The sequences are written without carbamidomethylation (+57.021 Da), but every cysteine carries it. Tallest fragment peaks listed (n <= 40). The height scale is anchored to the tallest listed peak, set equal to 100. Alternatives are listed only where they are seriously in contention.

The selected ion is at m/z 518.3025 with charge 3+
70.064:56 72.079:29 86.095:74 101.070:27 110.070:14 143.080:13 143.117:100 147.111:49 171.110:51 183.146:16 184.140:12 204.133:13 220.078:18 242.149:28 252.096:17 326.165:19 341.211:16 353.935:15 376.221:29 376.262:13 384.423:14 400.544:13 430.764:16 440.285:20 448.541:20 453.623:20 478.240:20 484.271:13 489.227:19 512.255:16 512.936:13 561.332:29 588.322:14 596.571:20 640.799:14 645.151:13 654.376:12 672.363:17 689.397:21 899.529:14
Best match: AVAVVVDPIQSVK[Carbamyl]GK (90%)
Modified residues: carbamylation on K13 | Calculated monoisotopic mass: 1551.8984 Da | Matched intensity: 57% | Protein: 26S proteasome non-ATPase regulatory subunit 14 (L484_003377, W9R085) | Neutral mass: 1551.886 Da | Residues whose order the peaks leave open: A1-V2, V6-D7, P8-I9, S11-K13
Matched peaks:
70.064 56 imm P
72.079 29 imm V
86.095 74 imm L/I
101.070 27 imm Q
110.070 14 n/a
143.080 13 n/a
143.117 100 a2
147.111 49 y1
171.110 51 b2
183.146 16 n/a
184.140 12 n/a
204.133 13 y2
220.078 18 n/a
242.149 28 b3
252.096 17 n/a
326.165 19 n/a
341.211 16 n/a
353.935 15 n/a
376.221 29 n/a
376.262 13 n/a
384.423 14 n/a
400.544 13 n/a
430.764 16 n/a
440.285 20 b5
448.541 20 n/a
453.623 20 n/a
478.240 20 n/a
484.271 13 n/a
489.227 19 n/a
512.255 16 n/a
512.936 13 n/a
561.332 29 y5
588.322 14 n/a
596.571 20 n/a
640.799 14 n/a
645.151 13 n/a
654.376 12 b7
672.363 17 y6-NH3
689.397 21 y6
899.529 14 y8

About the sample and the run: Taxonomy: Morus alba. Experimental condition: material: suspension culture cells; extract: total protein, phenol extraction, tryptic digest. The sample was digested using trypsin. Spectra from 6550 iFunnel Q-TOF LC/MS, fragmentation method CID.